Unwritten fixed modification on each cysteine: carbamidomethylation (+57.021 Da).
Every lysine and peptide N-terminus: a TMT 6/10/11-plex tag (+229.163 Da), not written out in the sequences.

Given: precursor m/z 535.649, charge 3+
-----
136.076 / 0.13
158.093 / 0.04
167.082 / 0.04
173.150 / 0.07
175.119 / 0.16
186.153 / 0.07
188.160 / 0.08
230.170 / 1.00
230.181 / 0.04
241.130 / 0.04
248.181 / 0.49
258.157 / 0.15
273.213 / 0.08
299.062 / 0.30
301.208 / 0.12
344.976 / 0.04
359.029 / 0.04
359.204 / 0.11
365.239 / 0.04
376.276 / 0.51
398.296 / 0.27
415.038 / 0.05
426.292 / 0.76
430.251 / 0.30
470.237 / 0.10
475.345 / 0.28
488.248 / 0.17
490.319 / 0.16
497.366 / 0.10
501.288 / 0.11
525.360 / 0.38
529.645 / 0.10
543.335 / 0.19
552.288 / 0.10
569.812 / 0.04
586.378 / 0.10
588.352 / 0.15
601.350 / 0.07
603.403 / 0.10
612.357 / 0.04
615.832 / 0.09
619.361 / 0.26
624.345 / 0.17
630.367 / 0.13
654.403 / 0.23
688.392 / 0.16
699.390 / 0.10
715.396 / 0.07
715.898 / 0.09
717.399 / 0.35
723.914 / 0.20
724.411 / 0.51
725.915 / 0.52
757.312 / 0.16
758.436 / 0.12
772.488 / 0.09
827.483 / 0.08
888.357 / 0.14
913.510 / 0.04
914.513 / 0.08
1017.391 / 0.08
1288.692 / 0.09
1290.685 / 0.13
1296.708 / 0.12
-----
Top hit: AEISSIRENK
Match probability: 99%
Competing matches: none in contention
Modifications: only the fixed ones
Chemical formula: C63[13C]8H123N17[15N]2O22
Explained intensity: 33%
Backbone bonds with an ion: 8 of 9
Protein match: Ankycorbin (RAI14, Q9P0K7)
Organism: Homo sapiens
Observed mass: 1603.925 Da
Order taken from the database: I6-R7
Interpreted peaks: {"whole tag": 230.170, "a1": 273.213, "b1": 301.208, "y1": 376.276, "b2": 430.251, "y2": 490.319, "prec-18^3+": 529.645, "b3": 543.335, "y8^2+": 588.352, "y3-18": 601.350, "b4-18": 612.357, "y3": 619.361, "b4": 630.367, "b5-18": 699.390, "b5": 717.399, "y4-17": 758.436}

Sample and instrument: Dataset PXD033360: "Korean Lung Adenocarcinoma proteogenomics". Taxon: Homo sapiens. Sample details: material: lung tissue; clinical group: never-smoker lung adenocarcinoma without EGFR or ALK alteration; extract: tryptic peptides, high-pH reversed-phase fraction, global proteome; fraction: 12. For digestion, trypsin was used. Instrument: Q Exactive, HCD.